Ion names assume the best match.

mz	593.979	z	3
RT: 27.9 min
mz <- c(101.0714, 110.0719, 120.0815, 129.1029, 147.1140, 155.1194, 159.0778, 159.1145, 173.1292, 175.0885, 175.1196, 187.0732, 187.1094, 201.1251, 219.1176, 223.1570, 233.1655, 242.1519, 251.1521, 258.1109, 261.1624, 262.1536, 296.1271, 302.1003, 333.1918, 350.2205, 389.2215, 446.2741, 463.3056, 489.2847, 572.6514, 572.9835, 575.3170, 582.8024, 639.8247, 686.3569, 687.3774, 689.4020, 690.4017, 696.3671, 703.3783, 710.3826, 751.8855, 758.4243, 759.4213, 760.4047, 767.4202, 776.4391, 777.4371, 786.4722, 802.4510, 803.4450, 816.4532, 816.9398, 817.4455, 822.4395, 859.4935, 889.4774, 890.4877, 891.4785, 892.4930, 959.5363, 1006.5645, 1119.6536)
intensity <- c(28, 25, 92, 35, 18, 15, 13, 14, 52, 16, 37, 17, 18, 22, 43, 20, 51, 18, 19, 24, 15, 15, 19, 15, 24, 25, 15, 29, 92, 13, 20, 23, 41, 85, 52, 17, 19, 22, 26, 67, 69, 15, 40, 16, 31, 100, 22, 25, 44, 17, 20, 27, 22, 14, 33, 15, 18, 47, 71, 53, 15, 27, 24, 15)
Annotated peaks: y1+ at 147.1140, y7+ at 859.4935, y8+ at 1006.5645, y9+ at 1119.6536, y13++ at 767.4202, y14++ at 816.9398, y1-H2O+ at 129.1029, y13-H2O++ at 758.4243, b7-CH4SO+ at 710.3826, a2+ at 219.1176, precursor-CH4SO+++ at 572.6514, imm(Q) at 101.0714, imm(F) at 120.0815, precursor-CH4SO+++ isotope at 572.9835
First choice: M(+15.99)VDADILFVKQVEEK
Match confidence: fairly confident
Modified residues: oxidation on M1 | Elemental formula: C79H130N18O26S | Bond coverage: 6 of 14 | From protein: MarR-type HTH domain protein (DEACI_0139, A0A8S0VVH8)
Likely co-fragmented peptide: HIVIPESISVQELASR, charge 3, m/z 593.34; its peaks: y1+ at 175.1196, b2+ at 251.1521, y2+ at 262.1536, y3+ at 333.1918, b3+ at 350.2205, y4+ at 446.2741, b4+ at 463.3056, y5+ at 575.3170, b6+ at 689.4020, y6+ at 703.3783, b7+ at 776.4391, y7+ at 802.4510, y8+ at 889.4774

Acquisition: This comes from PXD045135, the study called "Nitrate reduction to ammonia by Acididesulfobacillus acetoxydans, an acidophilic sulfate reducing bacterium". The sample comes from Acididesulfobacillus acetoxydans. The sample: strain: DSM 29876; material: cells; medium: anoxic basal medium with glycerol and yeast extract; time: mid-exponential phase; treatment: nitrate as electron acceptor (20 mM nitrate). Protease used: trypsin. Precursors were fragmented using HCD; instrument: Orbitrap Exploris 480.